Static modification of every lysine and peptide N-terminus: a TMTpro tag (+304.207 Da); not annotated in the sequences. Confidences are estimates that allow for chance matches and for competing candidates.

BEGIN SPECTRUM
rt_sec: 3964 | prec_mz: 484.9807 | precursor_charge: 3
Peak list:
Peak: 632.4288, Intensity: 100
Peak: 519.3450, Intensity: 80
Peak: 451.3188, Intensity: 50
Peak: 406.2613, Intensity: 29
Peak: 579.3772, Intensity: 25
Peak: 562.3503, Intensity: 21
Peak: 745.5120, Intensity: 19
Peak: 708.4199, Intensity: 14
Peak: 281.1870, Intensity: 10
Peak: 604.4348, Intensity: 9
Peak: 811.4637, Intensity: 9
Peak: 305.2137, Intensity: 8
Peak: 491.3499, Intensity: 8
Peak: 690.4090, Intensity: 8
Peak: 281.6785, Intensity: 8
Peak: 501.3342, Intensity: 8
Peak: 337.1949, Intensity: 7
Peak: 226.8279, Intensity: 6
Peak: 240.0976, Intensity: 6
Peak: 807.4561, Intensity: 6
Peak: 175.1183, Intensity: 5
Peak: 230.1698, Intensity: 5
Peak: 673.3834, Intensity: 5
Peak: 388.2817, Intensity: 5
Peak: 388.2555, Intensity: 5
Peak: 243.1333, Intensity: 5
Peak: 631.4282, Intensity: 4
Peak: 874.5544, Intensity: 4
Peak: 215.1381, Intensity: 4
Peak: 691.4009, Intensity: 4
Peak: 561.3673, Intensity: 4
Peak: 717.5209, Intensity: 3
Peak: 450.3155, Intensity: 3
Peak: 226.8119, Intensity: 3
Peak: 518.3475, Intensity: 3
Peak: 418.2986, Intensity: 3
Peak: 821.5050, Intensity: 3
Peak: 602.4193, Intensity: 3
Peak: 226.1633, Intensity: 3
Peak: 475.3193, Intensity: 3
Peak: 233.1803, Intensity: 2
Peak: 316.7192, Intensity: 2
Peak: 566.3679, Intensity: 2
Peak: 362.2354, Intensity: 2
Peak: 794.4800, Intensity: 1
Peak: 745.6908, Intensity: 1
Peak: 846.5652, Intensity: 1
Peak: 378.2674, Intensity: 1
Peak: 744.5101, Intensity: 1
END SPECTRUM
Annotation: 632.4288 -> b3, 519.3450 -> b2, 451.3188 -> y1, 406.2613 -> b1, 579.3772 -> y2, 562.3503 -> y2-NH3, 745.5120 -> b4, 708.4199 -> y3, 604.4348 -> a3, 305.2137 -> whole tag, 491.3499 -> a2, 690.4090 -> y3-H2O, 281.6785 -> y2-NH3++, 501.3342 -> b2-H2O, 243.1333 -> int. LE, 874.5544 -> b5, 215.1381 -> int. LE-CO, 561.3673 -> y2-H2O, 717.5209 -> a4, 821.5050 -> y4, 226.1633 -> y1++, 846.5652 -> a5, 378.2674 -> a1
Proposed sequence: TILLEQK (almost certain, 99%)
Calculated monoisotopic mass: 1451.9209 Da
Matched intensity: 80%
Backbone bonds with an ion: 6 of 6
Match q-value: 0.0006
Protein: Uncharacterized protein (Bd1852, Q6MLZ9)
Residues: 7-13
Organism: Bdellovibrio bacteriovorus
Stretches of unproven order: none

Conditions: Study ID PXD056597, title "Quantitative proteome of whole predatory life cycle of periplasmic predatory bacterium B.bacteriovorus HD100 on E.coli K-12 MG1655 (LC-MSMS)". In terms of species, the sample is from Bdellovibrio bacteriovorus HD100. Recorded for this sample: strain: HD100 and K-12 MG1655; material: cell pellet; genotype: wild type; medium: Ca/HEPES buffer. Protease used: trypsin. Run on Orbitrap Fusion Lumos.